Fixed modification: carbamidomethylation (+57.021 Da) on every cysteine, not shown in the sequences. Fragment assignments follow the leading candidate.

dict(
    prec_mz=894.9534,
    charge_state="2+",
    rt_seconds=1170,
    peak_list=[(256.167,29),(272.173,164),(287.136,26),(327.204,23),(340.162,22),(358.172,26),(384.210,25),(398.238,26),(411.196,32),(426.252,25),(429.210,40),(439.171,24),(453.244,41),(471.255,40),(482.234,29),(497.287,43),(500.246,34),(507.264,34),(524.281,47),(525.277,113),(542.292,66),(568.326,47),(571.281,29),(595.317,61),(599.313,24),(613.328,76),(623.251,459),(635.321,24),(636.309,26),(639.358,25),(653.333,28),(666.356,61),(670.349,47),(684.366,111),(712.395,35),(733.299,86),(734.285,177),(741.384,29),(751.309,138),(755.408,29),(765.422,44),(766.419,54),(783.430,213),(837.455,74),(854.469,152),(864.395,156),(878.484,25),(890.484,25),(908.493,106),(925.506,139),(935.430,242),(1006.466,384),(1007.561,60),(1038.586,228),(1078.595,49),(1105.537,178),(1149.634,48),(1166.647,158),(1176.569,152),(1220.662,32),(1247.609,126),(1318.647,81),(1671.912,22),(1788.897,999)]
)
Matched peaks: 272.173 [y2] | 439.171 [y3] | 623.251 [y5] | 751.309 [y6] | 864.395 [y7] | 935.430 [y8] | 1006.466 [y9] | 1105.537 [y10] | 1176.569 [y11] | 1247.609 [y12] | 1318.647 [y13] | 256.167 [b3] | 471.255 [b5] | 542.292 [b6] | 613.328 [b7] | 684.366 [b8] | 783.430 [b9] | 854.469 [b10] | 925.506 [b11] | 1038.586 [b12] | 1166.647 [b13] | 653.333 [y6-H3PO4] | 733.299 [y6-H2O] | 734.285 [y6-NH3] | 1007.561 [y10-H3PO4] | 1078.595 [y11-H3PO4] | 1220.662 [y13-H3PO4] | 453.244 [b5-H2O] | 524.281 [b6-H2O] | 595.317 [b7-H2O] | 666.356 [b8-H2O] | 765.422 [b9-H2O] | 1788.897 [parent] | 287.136 [internal ASQ] | 358.172 [internal AASQ]
Best match: LAASQAAAVAAIQPSS[Phospho]PR
Probability: 0.95
Modifications: phosphorylation on S16 | Chemical formula: C73H126N23O27P | Calculated mass: 1787.8931 Da | Intensity explained: 82% | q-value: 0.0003 | Observed mass: 1787.892 Da

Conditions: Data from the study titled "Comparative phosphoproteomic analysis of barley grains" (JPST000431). Sample details: organism: Hordeum vulgare; material: seed embryo; extract: phosphopeptide enrichment (HAMMOC). enzyme=trypsin. The measurements were made on TripleTOF 5600.